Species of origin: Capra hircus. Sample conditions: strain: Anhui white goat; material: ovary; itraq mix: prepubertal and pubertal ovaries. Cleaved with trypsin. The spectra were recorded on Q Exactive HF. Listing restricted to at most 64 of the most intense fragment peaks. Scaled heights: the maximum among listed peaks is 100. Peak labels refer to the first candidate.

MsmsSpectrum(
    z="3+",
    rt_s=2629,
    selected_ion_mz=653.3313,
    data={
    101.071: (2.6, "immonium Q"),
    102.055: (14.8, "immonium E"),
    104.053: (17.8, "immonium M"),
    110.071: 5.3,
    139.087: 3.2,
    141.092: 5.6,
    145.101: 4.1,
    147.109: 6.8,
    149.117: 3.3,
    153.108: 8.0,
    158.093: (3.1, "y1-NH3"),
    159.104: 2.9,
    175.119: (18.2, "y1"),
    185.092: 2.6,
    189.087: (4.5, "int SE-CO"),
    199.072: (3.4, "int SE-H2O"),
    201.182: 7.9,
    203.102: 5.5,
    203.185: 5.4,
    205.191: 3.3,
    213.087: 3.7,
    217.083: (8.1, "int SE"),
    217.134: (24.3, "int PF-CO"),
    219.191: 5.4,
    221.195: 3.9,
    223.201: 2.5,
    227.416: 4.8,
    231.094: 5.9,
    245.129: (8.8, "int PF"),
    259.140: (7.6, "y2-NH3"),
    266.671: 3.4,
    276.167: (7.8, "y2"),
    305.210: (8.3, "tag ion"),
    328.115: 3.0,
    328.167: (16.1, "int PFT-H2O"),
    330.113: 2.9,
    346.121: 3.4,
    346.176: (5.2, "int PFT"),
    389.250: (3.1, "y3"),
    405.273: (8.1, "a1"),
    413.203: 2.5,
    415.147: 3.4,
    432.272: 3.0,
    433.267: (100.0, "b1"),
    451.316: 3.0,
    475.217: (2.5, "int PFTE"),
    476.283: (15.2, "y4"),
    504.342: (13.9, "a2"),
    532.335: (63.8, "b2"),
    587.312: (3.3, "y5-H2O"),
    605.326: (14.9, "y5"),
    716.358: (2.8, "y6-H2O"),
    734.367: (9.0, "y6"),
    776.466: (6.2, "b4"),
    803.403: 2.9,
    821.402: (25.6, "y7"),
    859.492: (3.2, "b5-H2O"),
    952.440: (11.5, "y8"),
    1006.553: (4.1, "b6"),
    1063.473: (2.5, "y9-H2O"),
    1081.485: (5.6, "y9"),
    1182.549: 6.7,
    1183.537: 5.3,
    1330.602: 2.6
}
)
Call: [iTRAQ8plex]-QVPFTEMSEESITR
Confidence: 99%
Modified residues: an iTRAQ 8-plex tag on the N-terminus | Chemical formula: C77[13C]7H136N21[15N]O29S | Monoisotopic mass: 1956.9769 Da | Matched intensity: 77% | Bond coverage: 12 of 13 | Precursor neutral mass: 1956.972 Da